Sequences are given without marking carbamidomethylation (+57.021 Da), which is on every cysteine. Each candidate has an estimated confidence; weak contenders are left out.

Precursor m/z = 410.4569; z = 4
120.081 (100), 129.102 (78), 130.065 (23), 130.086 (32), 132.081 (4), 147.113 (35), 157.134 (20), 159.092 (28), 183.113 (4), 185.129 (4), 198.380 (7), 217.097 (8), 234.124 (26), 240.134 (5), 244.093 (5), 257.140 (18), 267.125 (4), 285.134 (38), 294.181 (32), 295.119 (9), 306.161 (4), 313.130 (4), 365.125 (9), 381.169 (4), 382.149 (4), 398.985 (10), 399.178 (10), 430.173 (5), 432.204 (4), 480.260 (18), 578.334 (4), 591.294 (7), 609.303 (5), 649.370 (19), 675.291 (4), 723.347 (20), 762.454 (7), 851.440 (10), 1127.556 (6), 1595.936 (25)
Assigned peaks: 120.08 -> Imm-F, 129.10 -> y(1)-H2O, 130.09 -> y(1)-NH3, 147.11 -> y(1), 159.09 -> Imm-W, 244.09 -> internal-NE, 257.14 -> internal-FH-CO, 285.13 -> internal-FH, 294.18 -> y(2), 306.16 -> b(7)+++, 399.18 -> internal-NFH, 430.17 -> internal-NEW, 432.20 -> internal-FHF, 480.26 -> y(3), 591.29 -> y(4)-H2O, 609.30 -> y(4), 723.35 -> y(5), 851.44 -> y(6), 1127.56 -> y(8)
Match: INFHFEKNEWFK [very strong, 99%]
PTMs: none; Elemental formula: C80H107N19O19; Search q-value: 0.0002; Protein: Set, putative (G4LY72); Protein positions: 119-130; Measured neutral mass: 1637.798 Da

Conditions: organism=Schistosoma mansoni. Experimental condition: material: esophageal fragment; time: adult, 45 days after mouse infection. The digestion used trypsin.